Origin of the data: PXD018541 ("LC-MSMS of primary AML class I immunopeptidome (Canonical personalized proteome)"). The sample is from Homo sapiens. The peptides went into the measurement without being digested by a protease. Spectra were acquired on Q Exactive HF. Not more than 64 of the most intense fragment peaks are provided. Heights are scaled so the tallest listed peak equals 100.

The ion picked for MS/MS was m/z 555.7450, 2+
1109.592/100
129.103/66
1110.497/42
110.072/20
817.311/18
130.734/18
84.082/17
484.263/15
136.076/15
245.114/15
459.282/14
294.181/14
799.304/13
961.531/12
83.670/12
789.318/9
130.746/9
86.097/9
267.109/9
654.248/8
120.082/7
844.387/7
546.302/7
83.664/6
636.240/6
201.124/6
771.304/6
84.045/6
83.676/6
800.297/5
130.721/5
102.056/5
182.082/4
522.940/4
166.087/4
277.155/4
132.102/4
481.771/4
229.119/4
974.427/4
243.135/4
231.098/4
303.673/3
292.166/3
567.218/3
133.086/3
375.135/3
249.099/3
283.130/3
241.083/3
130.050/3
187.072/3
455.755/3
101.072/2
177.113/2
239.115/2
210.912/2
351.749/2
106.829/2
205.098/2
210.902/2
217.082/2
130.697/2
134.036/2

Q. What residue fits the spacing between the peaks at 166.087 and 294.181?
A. Between the peaks lies a gap of 128.094, matching lysine (K), for which the residue mass is 128.095.

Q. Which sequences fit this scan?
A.
1. HEGENSYKF (very high, 99%)

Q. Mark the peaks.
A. [(84.045, "imm(E-H2O)"), (84.082, "imm(K-NH3)"), (102.056, "imm(E)"), (110.072, "imm(H)"), (120.082, "imm(F)"), (136.076, "imm(Y)"), (166.087, "y1"), (239.115, "a2"), (249.099, "b2-H2O"), (267.109, "b2"), (277.155, "y2-NH3"), (294.181, "y2"), (567.218, "b5"), (636.240, "b6-H2O"), (654.248, "b6"), (789.318, "a7"), (799.304, "b7-H2O"), (817.311, "b7"), (844.387, "y7")]

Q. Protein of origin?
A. Zinc finger protein 460 (ZNF460, Q14592), residues 165 to 173.

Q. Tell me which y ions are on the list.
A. y1, y2 and y7.